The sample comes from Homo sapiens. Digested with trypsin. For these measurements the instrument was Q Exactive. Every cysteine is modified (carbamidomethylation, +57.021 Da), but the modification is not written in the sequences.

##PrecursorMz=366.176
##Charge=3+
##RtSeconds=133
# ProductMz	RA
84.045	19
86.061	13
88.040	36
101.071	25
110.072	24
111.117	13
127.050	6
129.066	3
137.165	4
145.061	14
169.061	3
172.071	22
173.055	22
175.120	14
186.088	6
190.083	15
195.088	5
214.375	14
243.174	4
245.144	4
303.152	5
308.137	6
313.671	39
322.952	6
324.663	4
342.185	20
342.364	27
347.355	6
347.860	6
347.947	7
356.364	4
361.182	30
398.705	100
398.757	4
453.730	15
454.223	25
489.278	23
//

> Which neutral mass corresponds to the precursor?
Subtract 1.00728 from the m/z and multiply the result by 3: 1095.506 Da.

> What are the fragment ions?
175.120: y1
361.182: y3
489.278: y4
245.144: y4++
313.671: y5++
342.185: y6++
398.705: y7++
173.055: b2
453.730: y8-H2O++
454.223: y8-NH3++
88.040: a1
145.061: a2
186.088: internal GQ
195.088: internal GH
308.137: internal P(+15.99)GH
84.045: imm. E-H2O
101.071: imm. Q
110.072: imm. H

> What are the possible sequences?
DGQP(+15.99)GHKGER 90%